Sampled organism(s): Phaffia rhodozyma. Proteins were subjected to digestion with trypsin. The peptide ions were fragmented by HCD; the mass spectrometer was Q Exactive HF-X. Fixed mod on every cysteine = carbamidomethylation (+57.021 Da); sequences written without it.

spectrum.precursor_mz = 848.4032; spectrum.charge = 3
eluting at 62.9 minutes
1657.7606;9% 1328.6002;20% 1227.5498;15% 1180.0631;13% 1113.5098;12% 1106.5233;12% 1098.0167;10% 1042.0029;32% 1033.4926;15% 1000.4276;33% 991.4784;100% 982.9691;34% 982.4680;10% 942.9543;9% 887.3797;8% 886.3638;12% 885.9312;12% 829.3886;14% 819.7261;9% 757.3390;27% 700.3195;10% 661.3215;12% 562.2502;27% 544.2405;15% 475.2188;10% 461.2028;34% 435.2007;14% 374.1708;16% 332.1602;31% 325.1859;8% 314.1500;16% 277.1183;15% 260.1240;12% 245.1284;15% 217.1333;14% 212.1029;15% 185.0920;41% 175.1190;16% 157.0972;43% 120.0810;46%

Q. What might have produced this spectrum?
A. SPFETPNLSK(gg)TNLNEGHQMER - 0.99

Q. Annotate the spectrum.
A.
120.0810 → F immonium
157.0972 → a_2+
175.1190 → y_1+
185.0920 → b_2+
212.1029 → internal-PN
217.1333 → internal-PF-CO
245.1284 → internal-PF
277.1183 → internal-FE
314.1500 → b_3-H2O+
325.1859 → internal-PNL
332.1602 → b_3+
374.1708 → internal-PFE
435.2007 → y_3+
461.2028 → b_4+
475.2188 → internal-PFET
544.2405 → b_5-H2O+
562.2502 → b_5+
700.3195 → y_5+
757.3390 → y_6+
829.3886 → y_13++
885.9312 → y_14++
942.9543 → y_15++
982.4680 → b_17-NH3++
982.9691 → y_16-NH3++
991.4784 → y_16++
1000.4276 → y_8+
1033.4926 → y_17-NH3++
1042.0029 → y_17++
1098.0167 → y_18-NH3++
1106.5233 → y_18++
1113.5098 → y_9+
1180.0631 → y_19++
1227.5498 → y_10+
1328.6002 → y_11+
1657.7606 → y_13+

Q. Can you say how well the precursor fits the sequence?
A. The m/z should be 848.4030 in theory, so the error is +0.3 ppm.

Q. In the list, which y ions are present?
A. y1, y3, y5, y6, y8, y9, y10, y11, y13, y14, y15, y16, y17, y18 and y19.

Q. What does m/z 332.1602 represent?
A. That's b_3+ at m/z 332.1602, in other words the first 3 residues (SPF), charge 1+.

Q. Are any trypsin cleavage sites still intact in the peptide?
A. No missed cleavages.